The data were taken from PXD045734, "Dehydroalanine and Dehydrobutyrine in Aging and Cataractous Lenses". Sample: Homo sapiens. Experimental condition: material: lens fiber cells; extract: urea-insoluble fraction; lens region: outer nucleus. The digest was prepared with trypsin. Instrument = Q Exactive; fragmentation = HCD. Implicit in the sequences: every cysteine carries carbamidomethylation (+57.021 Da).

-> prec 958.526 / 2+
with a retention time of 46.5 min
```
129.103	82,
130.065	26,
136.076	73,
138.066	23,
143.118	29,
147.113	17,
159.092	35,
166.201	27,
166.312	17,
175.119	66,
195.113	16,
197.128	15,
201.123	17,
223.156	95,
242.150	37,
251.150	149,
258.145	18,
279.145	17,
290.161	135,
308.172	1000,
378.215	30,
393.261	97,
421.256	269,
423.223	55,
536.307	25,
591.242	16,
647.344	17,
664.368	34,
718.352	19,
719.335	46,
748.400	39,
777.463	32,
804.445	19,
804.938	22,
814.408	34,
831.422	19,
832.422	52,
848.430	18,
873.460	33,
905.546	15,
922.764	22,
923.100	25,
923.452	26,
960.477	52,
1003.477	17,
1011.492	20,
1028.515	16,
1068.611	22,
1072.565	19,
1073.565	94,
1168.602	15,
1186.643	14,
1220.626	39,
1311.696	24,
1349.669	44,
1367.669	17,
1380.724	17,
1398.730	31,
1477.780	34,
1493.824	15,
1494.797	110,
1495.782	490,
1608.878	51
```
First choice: AVHLPSGGQ[+0.9840]YKIQIFEK (probable, 95%)
Share of listed intensity explained: 75%
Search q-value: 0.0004
Measured neutral mass: 1915.037 Da
Annotated peaks:
y1-H2O 129.103
imm(Y) 136.076
a2 143.118
y1 147.113
internal-HL-CO 223.156
internal-IQ 242.150
internal-HL 251.150
y2-H2O 258.145
b3-H2O 290.161
b3 308.172
a4 393.261
b4 421.256
y3 423.223
y4 536.307
internal-PSGGQ[+0.9840]Y 591.242
y5-NH3 647.344
y5 664.368
y13++ 748.400
y6 777.463
y14++ 804.938
b9 848.430
y15++ 873.460
y7 905.546
b10 1011.492
y8 1068.611
y11 1311.696
b13 1380.724
y12 1398.730
y13-H2O 1477.780
b14 1493.824
y13 1495.782
y14 1608.878